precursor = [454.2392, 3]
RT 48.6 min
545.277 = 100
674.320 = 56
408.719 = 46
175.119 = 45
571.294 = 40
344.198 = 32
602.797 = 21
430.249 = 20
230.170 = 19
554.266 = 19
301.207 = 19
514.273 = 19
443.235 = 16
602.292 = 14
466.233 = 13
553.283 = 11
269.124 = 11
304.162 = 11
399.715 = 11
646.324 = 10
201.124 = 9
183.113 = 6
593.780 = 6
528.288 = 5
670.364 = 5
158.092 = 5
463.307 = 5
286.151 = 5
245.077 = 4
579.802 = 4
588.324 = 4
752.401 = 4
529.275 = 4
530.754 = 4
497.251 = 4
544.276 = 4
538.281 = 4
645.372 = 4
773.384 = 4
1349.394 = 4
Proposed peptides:
  [TMT6plex]-AEDEVQRER (0.99)
Mods: a TMT 6/10/11-plex tag on the N-terminus | Formula: C52[13C]4H94N17[15N]O21 | Mass error: +0.9 ppm | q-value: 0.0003 | Source protein: Heat shock 70 kDa protein 1A (HSPA1A, P0DMV8) | Species: Homo sapiens | Neutral mass: 1359.696 Da | Order taken from the database: Q6-R7
Assigned peaks: y(1)-NH3 (158.092), y(1) (175.119), cleaved tag (230.170), internal ED (245.077), y(2)-H2O (286.151), b(1) (301.207), y(2) (304.162), y(5)++ (344.198), y(6)-H2O++ (399.715), y(6)++ (408.719), b(2) (430.249), y(3)-NH3 (443.235), y(7)++ (466.233), b(7)++ (529.275), y(8)++ (530.754), b(3) (545.277), y(4)-NH3 (571.294), y(4) (588.324), a(4) (646.324), y(5)-NH3 (670.364), b(4) (674.320), b(5) (773.384)

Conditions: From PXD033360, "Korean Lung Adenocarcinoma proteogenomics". Sampled organism(s): Homo sapiens. Conditions of this sample: material: lung tissue; clinical group: never-smoker lung adenocarcinoma without EGFR or ALK alteration; extract: tryptic peptides, high-pH reversed-phase fraction, global proteome; fraction: 12. Digestion: trypsin. MS instrument: Q Exactive | fragmentation: HCD.